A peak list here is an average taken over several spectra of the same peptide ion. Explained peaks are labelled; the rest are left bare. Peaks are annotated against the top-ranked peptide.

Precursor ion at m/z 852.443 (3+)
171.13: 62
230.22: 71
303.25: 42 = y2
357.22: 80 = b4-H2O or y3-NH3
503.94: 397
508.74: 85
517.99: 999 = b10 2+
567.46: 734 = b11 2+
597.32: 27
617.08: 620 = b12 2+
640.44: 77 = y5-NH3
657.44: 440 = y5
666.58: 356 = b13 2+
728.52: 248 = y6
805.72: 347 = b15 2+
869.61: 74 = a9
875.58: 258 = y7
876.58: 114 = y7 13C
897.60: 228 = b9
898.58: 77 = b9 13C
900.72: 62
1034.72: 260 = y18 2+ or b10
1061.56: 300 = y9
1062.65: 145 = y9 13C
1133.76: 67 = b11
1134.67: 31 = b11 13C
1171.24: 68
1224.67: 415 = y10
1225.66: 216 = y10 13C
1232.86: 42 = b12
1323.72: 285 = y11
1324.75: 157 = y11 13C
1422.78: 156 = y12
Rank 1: SESALGRPVHVVVYDAFAPWAQR
Probability correct: 99%
Other contenders: none
PTMs: none
Elemental formula: C117H175N33O32
Share of listed intensity explained: 90%
Bond coverage: 11 of 22
Stretches of unproven order: S1-V9, P19-A21, Q22-R23

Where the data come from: In terms of species, the sample is from Zea mays. The peptide ions were fragmented by HCD. The fragment scans are low resolution (about ±0.5 m/z).